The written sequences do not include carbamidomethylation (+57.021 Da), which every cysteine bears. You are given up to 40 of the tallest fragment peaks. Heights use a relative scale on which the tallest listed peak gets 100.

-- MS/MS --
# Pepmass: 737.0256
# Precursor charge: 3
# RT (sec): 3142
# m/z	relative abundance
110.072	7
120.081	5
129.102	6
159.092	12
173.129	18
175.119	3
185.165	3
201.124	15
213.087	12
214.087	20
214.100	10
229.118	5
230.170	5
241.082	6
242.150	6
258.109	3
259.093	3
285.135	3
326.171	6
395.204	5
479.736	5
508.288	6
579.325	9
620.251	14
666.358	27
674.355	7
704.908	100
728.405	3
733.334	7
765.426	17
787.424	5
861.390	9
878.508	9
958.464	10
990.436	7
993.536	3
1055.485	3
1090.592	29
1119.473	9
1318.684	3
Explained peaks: [(175.119, "y1"), (395.204, "y3"), (508.288, "y4"), (579.325, "y5"), (666.358, "y6"), (765.426, "y7"), (878.508, "y8"), (993.536, "y9"), (1090.592, "y10"), (285.135, "b2"), (620.251, "b5"), (733.334, "b6"), (861.390, "b7"), (990.436, "b8"), (1119.473, "b9"), (1055.485, "b9-64"), (326.171, "PDL internal"), (110.072, "Imm-H"), (120.081, "Imm-F")]
Assignment: HFSTM[+15.9949]LQEEPDLVSAIYGR
Estimated probability: 99%
Elemental formula: C97H149N25O32S | Species: Homo sapiens | Precursor neutral mass: 2208.055 Da | Order not fixed by the main ion series: H1-F2, S3-M5, Y17-G18

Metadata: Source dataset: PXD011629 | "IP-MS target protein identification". The sample: material: SDS-PAGE gel band of immunoprecipitate; treatment: immunoprecipitation with monoclonal antibody; extract: antibody pull-down, in-gel digest. For digestion, trypsin was used. The experiment used HCD for fragmentation.